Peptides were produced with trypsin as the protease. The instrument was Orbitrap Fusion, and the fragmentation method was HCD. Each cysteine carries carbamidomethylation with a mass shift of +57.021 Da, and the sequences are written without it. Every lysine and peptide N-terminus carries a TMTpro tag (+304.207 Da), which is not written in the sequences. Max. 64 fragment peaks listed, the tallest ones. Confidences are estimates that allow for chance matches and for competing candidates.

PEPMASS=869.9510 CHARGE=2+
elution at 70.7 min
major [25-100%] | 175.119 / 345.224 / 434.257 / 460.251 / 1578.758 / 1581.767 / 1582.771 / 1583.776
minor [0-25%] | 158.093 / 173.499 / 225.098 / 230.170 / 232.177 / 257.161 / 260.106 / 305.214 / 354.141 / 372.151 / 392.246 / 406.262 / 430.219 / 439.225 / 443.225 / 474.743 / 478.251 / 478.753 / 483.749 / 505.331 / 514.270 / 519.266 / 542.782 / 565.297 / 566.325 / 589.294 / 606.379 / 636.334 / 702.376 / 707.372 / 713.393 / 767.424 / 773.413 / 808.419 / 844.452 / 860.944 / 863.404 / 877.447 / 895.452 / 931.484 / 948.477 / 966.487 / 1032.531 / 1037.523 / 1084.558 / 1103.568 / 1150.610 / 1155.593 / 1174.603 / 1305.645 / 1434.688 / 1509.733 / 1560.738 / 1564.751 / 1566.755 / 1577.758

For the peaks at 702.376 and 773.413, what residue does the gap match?
It works out to 71.037, which fits alanine (A) (residue mass 71.037).

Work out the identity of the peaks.
m/z 175.119: y1 +R
m/z 345.224: y3 +AV
m/z 460.251: y4 +D
m/z 589.294: y5 +E
m/z 702.376: y6 +I
m/z 773.413: y7 +A
m/z 844.452: y8 +A
m/z 931.484: y9 +S
m/z 1032.531: y10 +T
m/z 1103.568: y11 +A
m/z 1174.603: y12 +A
m/z 1305.645: y13 +M
m/z 434.257: b1 +E
m/z 565.297: b2 +M
m/z 636.334: b3 +A
m/z 707.372: b4 +A
m/z 808.419: b5 +T
m/z 895.452: b6 +S
m/z 966.487: b7 +A
m/z 1037.523: b8 +A
m/z 1150.610: b9 +I
m/z 158.093: y1-NH3
m/z 257.161: y2-NH3
m/z 443.225: y4-NH3
m/z 877.447: b6-H2O
m/z 948.477: b7-H2O
m/z 406.262: a1
m/z 860.944: prec-H2O^2+
m/z 305.214: cleaved tag

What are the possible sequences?
EMAATSAAIEDAVR
Est. probability: 0.99

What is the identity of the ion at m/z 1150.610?
The peak at m/z 1150.610 is the ion b9, which here means the first 9 residues (EMAATSAAI), charge 1+.

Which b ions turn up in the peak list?
b1, b2, b3, b4, b5, b6, b7, b8 and b9.

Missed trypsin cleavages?
No.